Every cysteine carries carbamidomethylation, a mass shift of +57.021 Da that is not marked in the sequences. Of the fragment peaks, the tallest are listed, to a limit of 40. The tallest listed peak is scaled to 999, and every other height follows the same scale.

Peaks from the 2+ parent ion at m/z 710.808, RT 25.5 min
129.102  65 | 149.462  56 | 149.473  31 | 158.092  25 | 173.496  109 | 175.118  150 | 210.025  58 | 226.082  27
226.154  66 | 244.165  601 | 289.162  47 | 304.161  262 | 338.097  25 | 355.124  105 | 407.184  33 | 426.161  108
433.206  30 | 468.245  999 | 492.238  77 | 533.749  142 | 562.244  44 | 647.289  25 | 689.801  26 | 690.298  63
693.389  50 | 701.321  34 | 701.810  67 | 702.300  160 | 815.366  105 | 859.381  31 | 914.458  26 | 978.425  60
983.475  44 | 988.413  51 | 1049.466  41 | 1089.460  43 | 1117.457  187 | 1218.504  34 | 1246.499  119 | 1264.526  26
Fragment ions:
175.118: y1 +R
304.161: y2 +E
433.206: y3 +E
562.244: y4 +E
533.749: y8++
226.082: b2 +(-17.03)-QN
355.124: b3 +E
426.161: b4 +A
988.413: b8
1117.457: b9 +E
1246.499: b10 +E
158.092: y1-NH3
701.321: y5-NH3
815.366: y6-NH3
978.425: y7-NH3
1049.466: y8-NH3
338.097: b3-NH3
1089.460: a9
1218.504: a10
701.810: parent-H2O++
702.300: parent-NH3++
Matches:
1. (-17.03)-QNEAYNREEER	99%
PTMs: cyclisation to pyroglutamate on the N-terminus; Elemental formula: C57H85N19O24; Monoisotopic mass: 1419.6015 Da; Cleavages seen: 7 of 10; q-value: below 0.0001; Source protein: Receptor-interacting serine/threonine-protein kinase 1 (Ripk1, Q60855); Residues: 400-410; Neutral mass: 1419.601 Da; Residues whose order the peaks leave open: Q1-N2, Y5-R7

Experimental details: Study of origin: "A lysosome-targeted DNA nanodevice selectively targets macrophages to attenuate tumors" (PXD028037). The sample was sourced from Mus musculus. The protein sample was treated with trypsin for digestion. The measurements used Orbitrap Fusion Lumos as the mass spectrometer and HCD for fragmentation.